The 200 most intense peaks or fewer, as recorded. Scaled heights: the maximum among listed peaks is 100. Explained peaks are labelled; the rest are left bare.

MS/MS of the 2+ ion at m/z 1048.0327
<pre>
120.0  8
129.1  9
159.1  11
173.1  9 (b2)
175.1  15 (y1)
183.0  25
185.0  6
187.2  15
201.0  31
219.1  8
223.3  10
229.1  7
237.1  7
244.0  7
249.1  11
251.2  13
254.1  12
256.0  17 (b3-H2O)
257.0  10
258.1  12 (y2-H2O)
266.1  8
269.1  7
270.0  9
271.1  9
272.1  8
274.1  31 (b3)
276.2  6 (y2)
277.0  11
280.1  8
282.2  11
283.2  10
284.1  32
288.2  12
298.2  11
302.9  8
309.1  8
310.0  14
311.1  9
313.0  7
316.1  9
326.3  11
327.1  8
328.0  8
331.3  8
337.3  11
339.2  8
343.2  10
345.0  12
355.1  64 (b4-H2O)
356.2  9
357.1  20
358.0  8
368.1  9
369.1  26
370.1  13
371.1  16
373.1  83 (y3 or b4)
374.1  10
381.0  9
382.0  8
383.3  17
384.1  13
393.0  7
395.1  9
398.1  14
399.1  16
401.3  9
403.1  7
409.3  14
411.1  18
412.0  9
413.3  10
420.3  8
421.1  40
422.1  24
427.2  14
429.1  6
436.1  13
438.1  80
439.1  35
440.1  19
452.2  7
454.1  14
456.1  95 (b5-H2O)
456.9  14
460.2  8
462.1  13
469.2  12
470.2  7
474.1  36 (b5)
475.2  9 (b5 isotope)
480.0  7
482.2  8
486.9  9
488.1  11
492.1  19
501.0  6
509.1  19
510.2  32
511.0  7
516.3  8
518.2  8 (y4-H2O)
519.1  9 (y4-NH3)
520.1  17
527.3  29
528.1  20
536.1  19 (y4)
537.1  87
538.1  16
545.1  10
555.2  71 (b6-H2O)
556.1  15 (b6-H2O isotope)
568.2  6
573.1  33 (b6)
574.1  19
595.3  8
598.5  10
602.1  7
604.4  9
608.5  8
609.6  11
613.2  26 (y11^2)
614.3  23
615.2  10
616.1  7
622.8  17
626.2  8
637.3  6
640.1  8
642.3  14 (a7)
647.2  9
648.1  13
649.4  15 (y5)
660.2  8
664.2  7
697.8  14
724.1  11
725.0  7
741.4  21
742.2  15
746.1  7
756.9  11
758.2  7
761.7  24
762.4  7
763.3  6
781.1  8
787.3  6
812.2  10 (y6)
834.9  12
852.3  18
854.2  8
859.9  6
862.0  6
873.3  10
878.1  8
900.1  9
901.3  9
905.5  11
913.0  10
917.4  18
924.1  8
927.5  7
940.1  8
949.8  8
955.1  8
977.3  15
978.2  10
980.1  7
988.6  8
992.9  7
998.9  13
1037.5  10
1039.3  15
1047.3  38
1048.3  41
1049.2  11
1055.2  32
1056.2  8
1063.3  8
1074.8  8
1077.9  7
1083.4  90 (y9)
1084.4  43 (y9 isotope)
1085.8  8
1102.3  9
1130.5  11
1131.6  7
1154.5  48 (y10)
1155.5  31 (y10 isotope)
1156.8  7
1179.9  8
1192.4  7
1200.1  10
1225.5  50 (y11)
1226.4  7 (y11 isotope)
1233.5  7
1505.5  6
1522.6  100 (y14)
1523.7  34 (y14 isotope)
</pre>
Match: GDTVTVPSLAAPSSYLYPTR
Conf.: 90%
Other candidates: none
Mass error: -6.0 ppm
Intensity explained: 32%
Protein match: Smrter, isoform G (Smr, M9PGZ8)
Protein positions: 2306-2325
Residues the ladder does not order: G1-D2, V4-T5, P7-L9, P12-S14, Y17-P18

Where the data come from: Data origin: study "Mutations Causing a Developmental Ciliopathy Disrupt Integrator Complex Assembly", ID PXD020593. Organisms in this study: Drosophila melanogaster and Homo sapiens. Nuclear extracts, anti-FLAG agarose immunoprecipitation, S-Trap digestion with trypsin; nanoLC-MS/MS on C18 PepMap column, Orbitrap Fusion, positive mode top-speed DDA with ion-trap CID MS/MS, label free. Conditions of this sample: strain: S2. The sample was digested using trypsin. MS used: Orbitrap Fusion. MS2 resolution: low (0.5 m/z tolerance).